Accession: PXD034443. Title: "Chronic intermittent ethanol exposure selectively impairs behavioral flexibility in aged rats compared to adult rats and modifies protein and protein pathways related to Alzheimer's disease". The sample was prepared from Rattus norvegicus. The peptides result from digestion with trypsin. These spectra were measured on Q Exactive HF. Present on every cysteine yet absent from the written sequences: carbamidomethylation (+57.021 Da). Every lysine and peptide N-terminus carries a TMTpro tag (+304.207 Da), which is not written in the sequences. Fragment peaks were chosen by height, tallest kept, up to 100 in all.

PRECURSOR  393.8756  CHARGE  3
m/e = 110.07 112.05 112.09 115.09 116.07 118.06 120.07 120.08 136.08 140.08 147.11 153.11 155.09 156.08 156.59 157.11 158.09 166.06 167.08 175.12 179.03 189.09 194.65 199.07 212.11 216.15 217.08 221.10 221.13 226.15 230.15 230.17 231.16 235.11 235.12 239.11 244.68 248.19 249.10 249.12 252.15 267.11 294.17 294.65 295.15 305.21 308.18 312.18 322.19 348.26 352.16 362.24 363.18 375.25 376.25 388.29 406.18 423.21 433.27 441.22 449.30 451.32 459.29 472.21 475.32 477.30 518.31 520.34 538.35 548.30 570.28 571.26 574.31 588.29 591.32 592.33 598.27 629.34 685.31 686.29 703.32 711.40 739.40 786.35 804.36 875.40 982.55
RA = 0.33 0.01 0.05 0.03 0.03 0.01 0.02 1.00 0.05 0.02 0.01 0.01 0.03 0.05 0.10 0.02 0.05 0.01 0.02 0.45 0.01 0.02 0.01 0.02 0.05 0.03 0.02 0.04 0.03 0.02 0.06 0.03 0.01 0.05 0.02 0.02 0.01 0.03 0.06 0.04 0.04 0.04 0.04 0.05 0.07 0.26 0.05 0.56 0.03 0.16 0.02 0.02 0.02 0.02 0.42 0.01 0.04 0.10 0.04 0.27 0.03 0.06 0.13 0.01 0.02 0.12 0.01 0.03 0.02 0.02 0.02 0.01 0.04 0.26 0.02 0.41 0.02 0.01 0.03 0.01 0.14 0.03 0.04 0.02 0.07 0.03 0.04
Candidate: ATDFEHR, very high
Mods: only the fixed ones; Chemical formula: C45[13C]7H79N13[15N]2O16; Calculated mass: 1178.6005 Da; Error: +3.8 ppm; Bond coverage: 6 of 6; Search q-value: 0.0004; Protein match: ATP-dependent 6-phosphofructokinase, platelet type (Pfkp, P47860); Species: Rattus norvegicus; Precursor neutral mass: 1178.605 Da
Peaks accounted for:
y1: 175.12
y2: 312.18
y2++: 156.59
y3: 441.22
y4: 588.29
y4++: 294.65
y5: 703.32
y5++: 352.16
y6: 804.36
b1: 376.25
b2: 477.30
b3: 592.33
b4: 739.40
y1-H2O: 157.11
y1-NH3: 158.09
y2-H2O: 294.17
y2-NH3: 295.15
y3-H2O: 423.21
y3-H2O++: 212.11
y4-H2O: 570.28
y4-NH3: 571.26
y5-H2O: 685.31
y5-NH3: 686.29
y6-H2O: 786.35
b2-H2O: 459.29
b3-H2O: 574.31
a1: 348.26
a2: 449.30
a4: 711.40
int(TD-CO): 189.09
int(TD-H2O): 199.07
int(TD): 217.08
int(EH-CO): 239.11
int(EH-H2O): 249.10
int(EH): 267.11
Imm-H: 110.07
Imm-R-NH3: 112.09
Imm-F: 120.08
intact tag: 305.21